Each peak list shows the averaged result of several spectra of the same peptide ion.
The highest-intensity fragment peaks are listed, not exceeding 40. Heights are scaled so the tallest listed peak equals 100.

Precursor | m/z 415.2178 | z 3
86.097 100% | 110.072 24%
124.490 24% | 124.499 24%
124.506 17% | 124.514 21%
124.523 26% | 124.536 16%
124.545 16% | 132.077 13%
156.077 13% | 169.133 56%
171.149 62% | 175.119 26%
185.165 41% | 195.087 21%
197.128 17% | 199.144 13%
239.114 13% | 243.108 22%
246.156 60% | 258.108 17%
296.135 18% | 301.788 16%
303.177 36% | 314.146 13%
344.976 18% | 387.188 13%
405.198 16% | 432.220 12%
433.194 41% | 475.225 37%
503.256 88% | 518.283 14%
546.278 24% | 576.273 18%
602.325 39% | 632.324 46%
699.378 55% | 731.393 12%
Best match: VINQAAATGGDAR [very likely]
PTMs: none | Formula: C50H86N18O19 | Calculated monoisotopic mass: 1242.6317 Da | Matched intensity: 25% | Source protein: Enterobactin synthase component F (entF, P11454) | Protein positions: 891-903 | Organism: Escherichia coli
What each peak is: 86.097 [immonium L/I], 246.156 [y(2)], 185.165 [a(2)], 475.225 [y(5)], 175.119 [y(1)], 576.273 [y(6)], 314.146 [internal NQA]

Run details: organism=Escherichia coli. How were the ions fragmented? By HCD.